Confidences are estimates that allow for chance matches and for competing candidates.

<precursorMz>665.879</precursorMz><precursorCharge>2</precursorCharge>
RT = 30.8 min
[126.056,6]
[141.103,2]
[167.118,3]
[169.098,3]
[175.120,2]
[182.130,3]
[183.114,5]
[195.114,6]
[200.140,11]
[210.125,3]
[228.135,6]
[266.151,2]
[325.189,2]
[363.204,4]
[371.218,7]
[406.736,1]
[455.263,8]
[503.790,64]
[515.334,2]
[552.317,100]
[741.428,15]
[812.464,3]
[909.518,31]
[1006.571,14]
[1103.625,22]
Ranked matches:
- QVPPPAPEVQIR: 99%
Cleavages seen: 7 of 11
Precursor neutral mass: 1329.743 Da
Residues the ladder does not order: Q1-V2, P7-E8, V9-I11
Explained peaks:
ion	m/z
y1	175.12
y4	515.33
y6	741.43
y6++	371.22
y7	812.46
y7++	406.74
y8	909.52
y8++	455.26
y9	1006.57
y9++	503.79
y10	1103.63
y10++	552.32
b2	228.14
b3	325.19
b2-H2O	210.13
a2	200.14
internal-PA-CO	141.10
internal-PP-CO	167.12
internal-PA	169.10
internal-PP	195.11
internal-PPA	266.15
internal-PPPA	363.20

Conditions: This sample is of Homo sapiens origin. MS2 fragmentation method: HCD.